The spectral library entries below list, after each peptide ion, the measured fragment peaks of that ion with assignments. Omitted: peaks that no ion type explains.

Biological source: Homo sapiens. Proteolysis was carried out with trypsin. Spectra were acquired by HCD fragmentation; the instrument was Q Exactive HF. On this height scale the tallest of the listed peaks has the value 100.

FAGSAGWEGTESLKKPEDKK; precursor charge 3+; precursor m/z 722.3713
[159.092,8] <imm. W>
[191.118,65] <a2>
[198.088,9] <int AGS-18>
[216.098,7] <int AGS>
[219.113,44] <b2>
[275.208,31] <y2>
[276.135,10] <b3>
[363.167,6] <b4>
[390.235,7] <y3>
[470.222,7] <int KPED>
[598.318,10] <y5-18>
[616.330,37] <y5>
[680.384,18] <y12(2+)>
[744.900,20] <y13(2+)>
[745.409,20] <y13(2+) iso1>
[837.939,22] <y14(2+)>
[857.439,9] <y15-18(2+)>
[866.451,60] <y15(2+)>
[893.449,14] <y16-17(2+)>
[901.967,45] <y16(2+)>
[945.479,14] <y17(2+)>
[964.996,13] <y18-18(2+)>
[965.492,18] <y18-17(2+)>
[973.997,100] <y18(2+)>
[1009.509,31] <y19(2+)>
[1072.637,9] <y9>
[1359.752,16] <y12>
Estimated probability: 0.99

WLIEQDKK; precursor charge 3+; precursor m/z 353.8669
[74.061,7] <y1(2+)>
[84.045,16] <imm. E-18>
[84.081,31] <imm. K-17>
[86.097,100] <imm. L/I>
[88.040,4] <imm. D>
[101.071,7] <imm. Q>
[101.108,2] <imm. K>
[102.055,13] <imm. E>
[129.102,32] <y1-18>
[129.594,7] <y2-17(2+)>
[130.086,10] <y1-17>
[138.108,4] <y2(2+)>
[147.113,17] <y1>
[159.092,37] <imm. W>
[187.108,15] <y3-17(2+)>
[257.197,2] <y2-18>
[272.176,9] <a2>
[275.208,14] <y2>
[300.171,4] <b2>
[315.167,5] <y5-18(2+)>
[348.192,6] <parent-17(3+)>
[380.714,6] <y6(2+)>
[390.237,5] <y3>
[437.255,4] <y7(2+)>
[500.285,2] <y4-18>
[518.296,5] <y4>
[629.326,8] <y5-18>
[647.336,22] <y5>
[760.420,7] <y6>
Estimated probability: 0.99

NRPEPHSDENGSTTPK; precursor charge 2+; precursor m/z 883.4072
[129.102,12] <y1-18>
[147.113,9] <y1>
[226.155,19] <y2-18>
[244.166,92] <y2>
[254.126,14] <b2-17>
[271.152,22] <b2>
[345.215,13] <y3>
[446.259,4] <y4>
[497.247,36] <b4>
[588.751,3] <b10(2+)>
[590.317,4] <y6>
[617.271,8] <b11(2+)>
[635.285,4] <y12(2+)>
[651.775,7] <b12-18(2+)>
[660.785,10] <b12(2+)>
[702.299,24] <b13-18(2+)>
[704.366,8] <y7>
[711.297,6] <b13(2+)>
[731.355,13] <b6>
[739.318,4] <y14-18(2+)>
[739.816,7] <y14-17(2+)>
[748.342,7] <y14(2+)>
[752.825,31] <b14-18(2+)>
[761.827,14] <b14(2+)>
[818.381,5] <b7>
[833.401,18] <y8>
[874.402,51] <parent-18(2+)>
[874.898,100] <parent-17(2+)>
[933.415,30] <b8>
[948.414,4] <y9>
[1035.456,6] <y10>
[1062.453,11] <b9>
[1176.496,8] <b10>
[1233.523,5] <b11>
[1252.527,4] <y12-17>
[1269.574,25] <y12>
[1302.534,4] <b12-18>
[1320.559,7] <b12>
[1403.588,6] <b13-18>
[1421.599,11] <b13>
[1477.635,5] <y14-18>
[1478.641,20] <y14-17>
[1494.663,18] <a14>
[1495.669,27] <y14>
[1504.649,32] <b14-18>
[1522.656,53] <b14>
Estimated probability: 0.99

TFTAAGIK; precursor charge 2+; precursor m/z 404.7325
[74.061,9] <a1>
[84.081,21] <imm. K-17>
[86.097,100] <imm. L/I>
[120.081,47] <imm. F>
[129.102,32] <y1-18>
[130.087,6] <y1-17>
[147.113,12] <y1>
[200.103,4] <int AAG>
[221.128,31] <a2>
[226.119,5] <int TAA-18>
[244.129,3] <int TAA>
[249.124,4] <b2>
[260.199,3] <y2>
[301.151,3] <int TAAG>
[388.255,3] <y4>
[396.221,3] <parent-17(2+)>
[459.289,4] <y5>
[560.342,16] <y6>
Estimated probability: 0.99